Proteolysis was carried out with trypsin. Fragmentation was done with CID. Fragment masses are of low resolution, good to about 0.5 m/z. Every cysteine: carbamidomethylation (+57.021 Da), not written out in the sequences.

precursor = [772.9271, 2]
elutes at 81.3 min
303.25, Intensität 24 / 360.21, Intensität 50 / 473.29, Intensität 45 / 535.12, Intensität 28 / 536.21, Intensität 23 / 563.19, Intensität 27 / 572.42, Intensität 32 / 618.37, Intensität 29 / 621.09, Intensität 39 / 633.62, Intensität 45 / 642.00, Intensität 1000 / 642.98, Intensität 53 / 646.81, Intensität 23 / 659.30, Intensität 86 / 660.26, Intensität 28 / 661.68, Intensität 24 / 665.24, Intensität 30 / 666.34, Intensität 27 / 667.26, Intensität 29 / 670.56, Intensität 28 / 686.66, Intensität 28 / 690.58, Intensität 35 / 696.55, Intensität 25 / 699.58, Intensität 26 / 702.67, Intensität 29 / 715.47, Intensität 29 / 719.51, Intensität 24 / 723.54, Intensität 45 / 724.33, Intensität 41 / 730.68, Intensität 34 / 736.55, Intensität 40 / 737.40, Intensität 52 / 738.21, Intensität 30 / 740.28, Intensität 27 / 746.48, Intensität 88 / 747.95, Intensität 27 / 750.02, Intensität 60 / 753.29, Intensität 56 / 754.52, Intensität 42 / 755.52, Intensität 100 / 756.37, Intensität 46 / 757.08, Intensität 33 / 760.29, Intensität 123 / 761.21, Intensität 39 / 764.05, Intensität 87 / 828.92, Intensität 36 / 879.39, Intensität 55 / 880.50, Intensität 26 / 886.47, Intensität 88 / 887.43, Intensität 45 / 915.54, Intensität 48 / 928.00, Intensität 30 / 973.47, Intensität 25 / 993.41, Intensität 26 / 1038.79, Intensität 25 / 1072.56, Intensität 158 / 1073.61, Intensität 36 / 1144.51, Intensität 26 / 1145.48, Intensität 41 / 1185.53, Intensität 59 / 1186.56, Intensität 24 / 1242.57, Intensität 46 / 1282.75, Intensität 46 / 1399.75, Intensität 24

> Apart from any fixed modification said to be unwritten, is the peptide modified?
None to report.

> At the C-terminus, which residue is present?
That is lysine (K).

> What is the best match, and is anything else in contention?
1. FDPLWNSLVLGGVK - 0.99

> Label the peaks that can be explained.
{"303.25": "y3 +GVK", "572.42": "y6 +VLG", "886.47": "y9 +NSL", "1282.75": "y12 +PLW", "642.00": "y12(2+)", "659.30": "b5", "973.47": "b8 +NSL", "1242.57": "b11 +VLG", "755.52": "y8-NH3 or b6-H2O", "1072.56": "y10 or b9", "764.05": "prec-H2O(2+)", "660.26": "b5+i", "887.43": "y9+i"}

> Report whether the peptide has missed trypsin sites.
Zero.

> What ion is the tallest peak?
What appears at m/z 642.00 is y12(2+), namely the last 12 residues (PLWNSLVLGGVK), charge 2+.

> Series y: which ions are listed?
y3, y6, y9 and y12.